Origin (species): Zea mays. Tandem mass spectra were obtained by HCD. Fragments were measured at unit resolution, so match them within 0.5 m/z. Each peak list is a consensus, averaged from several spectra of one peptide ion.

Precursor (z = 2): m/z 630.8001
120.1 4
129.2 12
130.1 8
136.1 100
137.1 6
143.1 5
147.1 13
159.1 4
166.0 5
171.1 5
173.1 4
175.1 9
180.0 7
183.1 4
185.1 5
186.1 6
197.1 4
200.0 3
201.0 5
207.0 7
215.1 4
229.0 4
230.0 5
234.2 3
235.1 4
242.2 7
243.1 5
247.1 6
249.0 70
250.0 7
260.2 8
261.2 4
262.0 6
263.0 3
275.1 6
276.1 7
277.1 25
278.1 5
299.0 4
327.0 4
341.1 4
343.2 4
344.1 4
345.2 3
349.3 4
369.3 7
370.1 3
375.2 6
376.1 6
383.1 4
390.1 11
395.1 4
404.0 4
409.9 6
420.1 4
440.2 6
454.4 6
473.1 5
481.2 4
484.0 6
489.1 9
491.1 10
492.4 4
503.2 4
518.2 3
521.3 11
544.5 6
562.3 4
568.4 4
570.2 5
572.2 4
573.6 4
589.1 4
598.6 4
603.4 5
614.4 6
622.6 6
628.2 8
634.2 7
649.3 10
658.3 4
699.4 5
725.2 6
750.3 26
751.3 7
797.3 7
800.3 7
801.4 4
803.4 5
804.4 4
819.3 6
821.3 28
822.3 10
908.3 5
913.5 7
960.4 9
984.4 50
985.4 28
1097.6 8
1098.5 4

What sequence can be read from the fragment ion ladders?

At charge 2+, a precursor m/z of 630.8001 gives a neutral mass of 1259.586 Da.

y ions: C-terminus first, starting mass water plus a proton (19.018):
y1 147.1: +128.1 = K/Q
y2 260.2: +113.1 = L/I
y3 375.2: +115.0 = D
y4 489.1: +113.9 = N
y? 649.3: +160.2 = a gap (could be C + G, in either order)
y? 750.3: +101.0 = T
y? 821.3: +71.0 = A
y? 984.4: +163.1 = Y
y? 1097.6: +113.2 = L/I
Remainder from the last y ion to MH+: 163.0 = Y

The b series is read from the N-terminus and starts from a proton (1.007):
b2 277.1: +276.1 = a gap (could be E + F, or E + M(+15.99), or L/I + Y, in either order)
b3 440.2: +163.1 = Y

What the steps support is YLYAT<160.2>NDL(K/Q); they leave the rest open. Mass does not tell L from I, so L stands for either.

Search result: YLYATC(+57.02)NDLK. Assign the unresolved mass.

160.2 = C(+57.02) (calculated 160.031)
Peptide mass: 1259.586 Da (calculated).

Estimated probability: 99%
Marked peaks: 129.2 is y1-H2O, 147.1 is y1, 242.2 is y2-H2O, 249.0 is a2, 260.2 is y2, 277.1 is b2, 375.2 is y3, 440.2 is b3, 489.1 is y4, 649.3 is y5, 750.3 is y6, 751.3 is y6 M+1, 803.4 is y7-H2O, 821.3 is y7, 822.3 is y7 M+1, 984.4 is y8, 985.4 is y8 M+1, 1097.6 is y9, 1098.5 is y9 M+1